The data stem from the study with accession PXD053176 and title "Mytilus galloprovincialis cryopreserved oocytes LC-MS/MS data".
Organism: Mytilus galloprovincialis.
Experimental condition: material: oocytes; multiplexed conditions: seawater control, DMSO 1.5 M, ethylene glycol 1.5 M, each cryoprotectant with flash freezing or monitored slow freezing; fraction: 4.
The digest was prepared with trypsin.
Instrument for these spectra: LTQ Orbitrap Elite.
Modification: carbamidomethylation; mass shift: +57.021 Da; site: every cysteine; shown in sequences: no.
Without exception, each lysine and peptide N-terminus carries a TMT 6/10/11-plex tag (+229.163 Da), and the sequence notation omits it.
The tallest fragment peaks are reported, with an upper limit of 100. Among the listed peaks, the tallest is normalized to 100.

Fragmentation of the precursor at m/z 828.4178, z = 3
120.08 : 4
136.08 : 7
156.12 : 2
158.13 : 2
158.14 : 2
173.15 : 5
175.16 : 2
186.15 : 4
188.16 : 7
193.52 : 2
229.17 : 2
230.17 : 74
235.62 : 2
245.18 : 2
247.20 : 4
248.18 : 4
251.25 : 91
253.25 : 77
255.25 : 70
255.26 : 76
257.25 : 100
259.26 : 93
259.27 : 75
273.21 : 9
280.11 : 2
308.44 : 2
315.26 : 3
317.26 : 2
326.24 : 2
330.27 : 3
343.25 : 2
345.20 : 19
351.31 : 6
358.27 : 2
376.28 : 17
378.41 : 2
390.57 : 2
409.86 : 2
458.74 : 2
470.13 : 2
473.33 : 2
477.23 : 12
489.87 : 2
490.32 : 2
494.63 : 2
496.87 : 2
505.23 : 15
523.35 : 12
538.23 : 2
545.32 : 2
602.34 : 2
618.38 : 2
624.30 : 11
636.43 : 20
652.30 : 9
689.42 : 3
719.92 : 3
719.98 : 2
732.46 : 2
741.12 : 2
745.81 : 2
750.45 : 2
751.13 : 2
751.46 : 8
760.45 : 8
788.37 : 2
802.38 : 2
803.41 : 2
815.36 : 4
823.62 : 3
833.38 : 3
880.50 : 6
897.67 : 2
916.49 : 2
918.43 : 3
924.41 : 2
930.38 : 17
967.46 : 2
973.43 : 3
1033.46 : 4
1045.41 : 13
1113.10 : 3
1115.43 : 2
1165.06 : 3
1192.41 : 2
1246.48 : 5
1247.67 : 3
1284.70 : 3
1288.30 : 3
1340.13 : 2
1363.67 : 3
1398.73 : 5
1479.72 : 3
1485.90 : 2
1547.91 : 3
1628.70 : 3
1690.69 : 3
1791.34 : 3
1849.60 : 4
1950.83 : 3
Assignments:
y1+ +K: 376.28
y2+ +F: 523.35
y3+ +L: 636.43
y4+ +D: 751.46
y5+ +E: 880.50
y8++ +SNK: 719.92
b1+ +D: 345.20
b2+ +C: 505.23
b3+ +F: 652.30
b4+ +Y: 815.36
b5+ +D: 930.38
b6+ +D: 1045.41
b8+ +SN: 1246.48
b9++ +K: 802.38
b11++ +ED: 924.41
y1-H2O+: 358.27
a2+: 477.23
a3+: 624.30
F immonium: 120.08
Y immonium: 136.08
tag ion: 230.17
Proposed peptide: DCFYDDSNKEDLFK
Chance of being right: 99%
Other candidates: none
PTMs: only the fixed ones; Chemical formula: C102[13C]12H170N21[15N]3O35S; Theoretical neutral mass: 2482.2295 Da; Precursor error: +0.8 ppm; Share of listed intensity explained: 25%; Bonds covered: 12 of 13; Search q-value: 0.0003; Order not shown by the fragments: S7-N8